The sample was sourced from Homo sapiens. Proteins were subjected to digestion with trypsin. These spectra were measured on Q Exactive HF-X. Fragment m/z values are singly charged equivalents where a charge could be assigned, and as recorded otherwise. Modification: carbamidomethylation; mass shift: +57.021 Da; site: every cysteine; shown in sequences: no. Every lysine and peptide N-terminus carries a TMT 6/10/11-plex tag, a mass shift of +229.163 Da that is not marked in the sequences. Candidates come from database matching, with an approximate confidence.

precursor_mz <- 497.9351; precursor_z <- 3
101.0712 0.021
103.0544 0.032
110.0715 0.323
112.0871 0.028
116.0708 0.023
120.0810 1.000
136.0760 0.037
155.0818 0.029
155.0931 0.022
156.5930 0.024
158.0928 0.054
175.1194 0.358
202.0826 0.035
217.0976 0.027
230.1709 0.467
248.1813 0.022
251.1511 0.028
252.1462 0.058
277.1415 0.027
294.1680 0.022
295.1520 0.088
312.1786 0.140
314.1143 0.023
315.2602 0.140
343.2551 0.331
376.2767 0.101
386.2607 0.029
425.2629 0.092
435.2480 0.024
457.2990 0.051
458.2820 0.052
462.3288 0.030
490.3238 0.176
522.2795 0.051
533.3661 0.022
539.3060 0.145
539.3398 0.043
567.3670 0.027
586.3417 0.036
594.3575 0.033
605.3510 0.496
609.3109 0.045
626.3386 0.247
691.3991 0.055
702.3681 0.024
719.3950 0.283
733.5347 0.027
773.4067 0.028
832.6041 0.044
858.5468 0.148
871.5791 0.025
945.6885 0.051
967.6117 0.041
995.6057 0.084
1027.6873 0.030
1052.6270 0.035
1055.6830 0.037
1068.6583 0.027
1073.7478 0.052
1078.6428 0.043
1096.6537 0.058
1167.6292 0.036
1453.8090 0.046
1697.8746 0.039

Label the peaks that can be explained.
175.1194 y_1 +R, 312.1786 y_2 +H, 156.5930 y_2++, 425.2629 y_3 +L, 539.3060 y_4 +N, 626.3386 y_5 +S, 773.4067 y_6 +F, 343.2551 b_1 +I, 490.3238 b_2 +F, 605.3510 b_3 +D, 719.3950 b_4 +N, 158.0928 y_1-NH3, 294.1680 y_2-H2O, 295.1520 y_2-NH3, 522.2795 y_4-NH3, 609.3109 y_5-NH3, 702.3681 b_4-NH3, 315.2602 a_1, 462.3288 a_2, 691.3991 a_4, 202.0826 internal-SN, 251.1511 internal-LH, 110.0715 Imm-H, 112.0871 Imm-R-NH3, 120.0810 Imm-F, 230.1709 whole tag

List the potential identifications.
IFDNFSNLHR
Reliability: confident
Next best: none close

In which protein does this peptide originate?
Zinc finger protein 195 (ZNF195, O14628), residues 224 to 233.